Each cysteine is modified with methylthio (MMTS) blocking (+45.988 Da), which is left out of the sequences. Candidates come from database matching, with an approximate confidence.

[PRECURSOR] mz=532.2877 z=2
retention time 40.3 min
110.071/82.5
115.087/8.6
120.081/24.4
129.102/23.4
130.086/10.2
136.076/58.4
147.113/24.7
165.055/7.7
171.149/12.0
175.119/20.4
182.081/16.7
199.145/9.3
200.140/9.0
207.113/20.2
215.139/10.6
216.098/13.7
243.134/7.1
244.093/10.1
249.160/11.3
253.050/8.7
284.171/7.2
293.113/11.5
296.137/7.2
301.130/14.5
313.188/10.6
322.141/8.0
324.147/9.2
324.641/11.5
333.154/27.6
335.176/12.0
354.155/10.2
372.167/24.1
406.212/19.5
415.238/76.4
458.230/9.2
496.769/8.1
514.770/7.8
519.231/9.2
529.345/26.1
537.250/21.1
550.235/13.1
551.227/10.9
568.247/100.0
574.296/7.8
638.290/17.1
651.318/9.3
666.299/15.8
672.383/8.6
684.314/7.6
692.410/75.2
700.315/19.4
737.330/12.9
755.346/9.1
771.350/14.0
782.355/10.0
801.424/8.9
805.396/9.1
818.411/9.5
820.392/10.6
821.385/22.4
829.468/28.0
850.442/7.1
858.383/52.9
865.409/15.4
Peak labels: 175.12 y1, 529.35 y4, 692.41 y5, 829.47 y6, 415.24 y6++, 496.77 y7++, 372.17 b3, 354.16 b3-H2O, 207.11 a2, 110.07 imm(H), 136.08 imm(Y)
Suggested sequence: AYHYLQLR
Posterior probability: 0.99
PTMs: none; Elemental formula: C50H74N14O12; Calculated monoisotopic mass: 1062.5611 Da; Precursor mass error: -0.2 ppm; Bond coverage: 5 of 7; From protein: Cytochrome c oxidase assembly protein COX14 (Cox14, Q5XFV8); Residues: 34-41; Taxon: Rattus norvegicus; Observed mass: 1062.561 Da; Stretches of unproven order: L5-L7

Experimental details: This one is from Rattus norvegicus. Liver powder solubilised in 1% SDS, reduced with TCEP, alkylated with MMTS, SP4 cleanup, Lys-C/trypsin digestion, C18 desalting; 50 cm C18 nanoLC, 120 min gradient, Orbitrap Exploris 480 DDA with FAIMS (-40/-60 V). Experimental condition: strain: BXH6 recombinant inbred; material: liver; genotype: Tuft1 nonsense mutant. Proteolysis was carried out with trypsin. Measured on Orbitrap Exploris 480 (HCD).